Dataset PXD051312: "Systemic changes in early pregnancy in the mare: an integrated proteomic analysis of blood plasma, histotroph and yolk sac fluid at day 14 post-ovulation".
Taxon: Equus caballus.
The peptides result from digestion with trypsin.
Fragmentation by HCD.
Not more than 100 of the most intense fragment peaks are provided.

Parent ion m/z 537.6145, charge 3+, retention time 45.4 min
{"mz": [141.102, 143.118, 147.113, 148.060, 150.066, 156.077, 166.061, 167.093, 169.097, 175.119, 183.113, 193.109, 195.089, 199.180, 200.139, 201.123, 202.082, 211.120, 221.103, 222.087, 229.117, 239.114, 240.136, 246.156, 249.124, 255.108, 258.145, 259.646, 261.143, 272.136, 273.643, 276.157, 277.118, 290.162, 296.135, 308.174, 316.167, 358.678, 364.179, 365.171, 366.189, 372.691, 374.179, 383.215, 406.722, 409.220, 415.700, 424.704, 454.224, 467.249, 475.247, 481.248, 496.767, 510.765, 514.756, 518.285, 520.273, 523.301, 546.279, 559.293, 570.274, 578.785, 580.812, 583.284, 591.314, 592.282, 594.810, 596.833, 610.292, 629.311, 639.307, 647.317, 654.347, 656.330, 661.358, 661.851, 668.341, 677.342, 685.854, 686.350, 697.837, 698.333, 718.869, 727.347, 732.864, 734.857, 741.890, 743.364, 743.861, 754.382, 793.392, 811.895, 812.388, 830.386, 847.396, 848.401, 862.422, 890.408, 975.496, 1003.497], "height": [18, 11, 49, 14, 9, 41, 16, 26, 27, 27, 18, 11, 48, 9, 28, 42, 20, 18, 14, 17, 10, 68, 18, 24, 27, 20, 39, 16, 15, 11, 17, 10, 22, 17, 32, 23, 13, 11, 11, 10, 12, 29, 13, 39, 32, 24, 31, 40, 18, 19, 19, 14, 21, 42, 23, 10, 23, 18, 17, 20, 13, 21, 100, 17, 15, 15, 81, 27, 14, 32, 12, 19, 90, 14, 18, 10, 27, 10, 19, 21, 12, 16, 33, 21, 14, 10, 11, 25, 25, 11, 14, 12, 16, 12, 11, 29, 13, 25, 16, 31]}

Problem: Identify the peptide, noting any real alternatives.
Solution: DRTTNRYLPAFEK - 99%

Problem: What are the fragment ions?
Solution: 147.11 -> y1; 255.11 -> b2-NH3; 258.15 -> y2-H2O; 272.14 -> b2; 276.16 -> y2; 316.17 -> int. PAF; 364.18 -> b6-NH3++; 372.69 -> b6++; 454.22 -> b7++; 510.77 -> b8++; 559.29 -> b9++; 591.31 -> y5; 594.81 -> b10++; 668.34 -> b11++; 727.35 -> b6-NH3; 732.86 -> b12++; 890.41 -> b7-NH3; 1003.50 -> b8-NH3
Probable co-eluting peptide: THGIHTSNIVDLTQTDRC[Carbamidomethyl]LHARH, 5+, precursor 537.27. Ions: 156.08 -> y1; 239.11 -> b2; 296.14 -> b3; 383.22 -> y3; 409.22 -> b4; 520.27 -> y4; 546.28 -> b5; 793.39 -> y6; 848.40 -> b8